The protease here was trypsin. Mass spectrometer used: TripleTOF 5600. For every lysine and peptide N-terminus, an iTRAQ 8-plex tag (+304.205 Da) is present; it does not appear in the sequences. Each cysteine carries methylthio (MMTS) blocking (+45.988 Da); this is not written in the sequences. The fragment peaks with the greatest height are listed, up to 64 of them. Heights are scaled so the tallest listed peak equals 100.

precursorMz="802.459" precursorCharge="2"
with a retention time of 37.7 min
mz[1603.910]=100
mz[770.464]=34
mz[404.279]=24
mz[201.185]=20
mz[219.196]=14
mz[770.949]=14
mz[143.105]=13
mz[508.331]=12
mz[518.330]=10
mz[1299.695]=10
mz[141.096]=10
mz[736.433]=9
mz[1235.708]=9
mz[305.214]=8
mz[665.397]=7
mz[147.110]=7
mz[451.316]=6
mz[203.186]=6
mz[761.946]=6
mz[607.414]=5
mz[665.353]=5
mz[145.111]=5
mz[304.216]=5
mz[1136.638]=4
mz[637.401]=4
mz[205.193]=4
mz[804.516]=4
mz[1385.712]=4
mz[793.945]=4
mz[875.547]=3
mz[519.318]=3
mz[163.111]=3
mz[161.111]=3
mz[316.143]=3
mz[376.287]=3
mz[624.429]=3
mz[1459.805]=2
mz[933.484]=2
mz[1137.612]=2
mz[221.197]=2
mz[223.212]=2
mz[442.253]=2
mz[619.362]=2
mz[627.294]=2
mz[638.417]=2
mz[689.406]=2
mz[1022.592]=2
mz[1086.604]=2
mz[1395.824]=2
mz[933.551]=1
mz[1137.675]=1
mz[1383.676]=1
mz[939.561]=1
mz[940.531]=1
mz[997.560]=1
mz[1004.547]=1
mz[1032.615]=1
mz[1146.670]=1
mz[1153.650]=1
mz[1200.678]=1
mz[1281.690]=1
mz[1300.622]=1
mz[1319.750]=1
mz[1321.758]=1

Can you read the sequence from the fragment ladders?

The precursor m/z of 802.459 at charge 2+ translates to a neutral mass of 1602.903 Da.

y series | from C-terminus | start H2O + H+ (19.018):
y1 451.316: +432.298 = K(+304.21)
y2 508.331: +57.015 = G
y3 607.414: +99.083 = V
y? 1086.604: +479.190 = a gap, left open
Spacing between the final y ion and MH+: 517.31 = perhaps N + V, after taking off the terminal +304.21 (order unknown)

b ladder (N-terminus first), start = proton (1.007):
b1 404.279: +403.272 = V with the terminal +304.21
b2 518.330: +114.051 = N
b3 665.397: +147.067 = F
b4 736.433: +71.036 = A

Across the two ladders, b 736.433 to the complement of y 607.414: 261.07 = perhaps M(+15.99) + N (order unknown)

Result: VNFA[gap 261.07]VGK, incomplete where a mass is shown.

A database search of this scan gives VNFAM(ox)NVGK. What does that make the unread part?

M(ox)N accounts for the 261.07 gap (calc. 261.078).
The whole peptide comes to 1602.901 Da, against 1602.903 measured.

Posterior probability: 0.99
Labelled peaks:
cleaved tag 305.214
a1 376.287
b1 404.279
y1 451.316
y2 508.331
b2 518.330
y3 607.414
a3 637.401
b3 665.397
b4 736.433
precursor-CH4SO^2 770.464
precursor-NH3^2 793.945
y7 1086.604
y8-CH4SO 1136.638
precursor 1603.910